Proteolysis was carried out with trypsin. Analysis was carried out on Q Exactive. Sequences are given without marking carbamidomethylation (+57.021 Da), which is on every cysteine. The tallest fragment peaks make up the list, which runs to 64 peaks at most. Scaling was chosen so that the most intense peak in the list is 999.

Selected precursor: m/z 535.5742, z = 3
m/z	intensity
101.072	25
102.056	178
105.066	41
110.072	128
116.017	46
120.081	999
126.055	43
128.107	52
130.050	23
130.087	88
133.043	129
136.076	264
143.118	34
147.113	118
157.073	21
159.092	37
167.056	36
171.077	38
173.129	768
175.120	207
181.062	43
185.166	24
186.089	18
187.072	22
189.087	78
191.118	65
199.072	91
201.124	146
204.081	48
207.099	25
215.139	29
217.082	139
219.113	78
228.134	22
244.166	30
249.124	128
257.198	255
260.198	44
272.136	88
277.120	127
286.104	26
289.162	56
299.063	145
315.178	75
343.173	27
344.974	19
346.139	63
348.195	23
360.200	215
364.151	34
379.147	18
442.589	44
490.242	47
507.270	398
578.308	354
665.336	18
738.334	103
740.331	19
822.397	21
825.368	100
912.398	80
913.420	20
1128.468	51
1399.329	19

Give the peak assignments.
175.12: y1
289.16: y2
360.20: y3
507.27: y4
578.31: y5
738.33: y6
825.37: y7
912.40: y8
1128.47: y10
201.12: b2
348.20: b3
272.14: y2-NH3
343.17: y3-NH3
490.24: y4-NH3
173.13: a2
186.09: AN internal
189.09: ES-CO internal
191.12: AF-CO internal
199.07: ES-H2O internal
217.08: ES internal
219.11: AF internal
249.12: FE-CO internal
277.12: FE internal
346.14: FES-H2O internal
364.15: FES internal
379.15: CAF internal
102.06: E immonium
120.08: F immonium
133.04: C(cam) immonium

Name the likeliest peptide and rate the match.
* SIFESESSCAFANR	almost certain